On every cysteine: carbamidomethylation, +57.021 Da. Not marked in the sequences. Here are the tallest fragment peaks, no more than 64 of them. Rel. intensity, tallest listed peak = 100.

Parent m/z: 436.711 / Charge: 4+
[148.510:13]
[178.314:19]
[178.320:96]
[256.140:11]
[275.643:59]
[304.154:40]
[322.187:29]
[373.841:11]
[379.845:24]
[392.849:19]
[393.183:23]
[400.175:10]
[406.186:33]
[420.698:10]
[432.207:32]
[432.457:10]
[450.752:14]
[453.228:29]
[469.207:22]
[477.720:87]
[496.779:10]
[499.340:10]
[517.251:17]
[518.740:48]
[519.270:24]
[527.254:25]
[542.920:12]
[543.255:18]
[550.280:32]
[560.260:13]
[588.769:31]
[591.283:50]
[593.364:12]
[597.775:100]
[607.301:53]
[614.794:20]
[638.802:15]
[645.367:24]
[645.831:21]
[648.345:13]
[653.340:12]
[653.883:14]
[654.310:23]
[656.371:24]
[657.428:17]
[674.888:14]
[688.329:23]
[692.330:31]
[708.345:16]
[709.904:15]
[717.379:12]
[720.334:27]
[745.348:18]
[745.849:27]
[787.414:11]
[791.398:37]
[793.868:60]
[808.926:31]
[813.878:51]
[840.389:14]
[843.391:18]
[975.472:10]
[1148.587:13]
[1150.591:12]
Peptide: THNFHWNVTGPMFR, near certain
Mods: none | Molecular formula: C80H110N24O19S | Matched intensity: 66% | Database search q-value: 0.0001 | Precursor neutral mass: 1742.815 Da
Marked peaks:
b10(2+)	597.775
c7(2+)	477.720
c13(2+)	793.868
y4(2+)	275.643
y5	607.301
z13(2+)	813.878
z5	591.283
b8(2+)	518.740
y5(2+)	304.154
z7	791.398
y4	550.280
p-H2O(4+)	432.207
b10-H2O(2+)	588.769
z6	692.330
y3	453.228
y2	322.187
c12(2+)	720.334
z12(2+) isotope	745.849
c8(2+)	527.254
b9(3+)	379.845
c5	654.310
z11(2+)	688.329
b7(2+)	469.207
z10(2+)	614.794
z12(2+)	745.348
z13(3+) isotope	543.255
c4	517.251
y6	708.345
c6	840.389
b9-H2O(2+)	560.260
z13(3+)	542.920
c2	256.140
p-NH3(4+)	432.457
c6(2+)	420.698

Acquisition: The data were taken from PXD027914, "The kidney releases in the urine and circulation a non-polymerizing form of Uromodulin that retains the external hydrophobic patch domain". For digestion, trypsin was used. The peptide ions were fragmented by EThcD.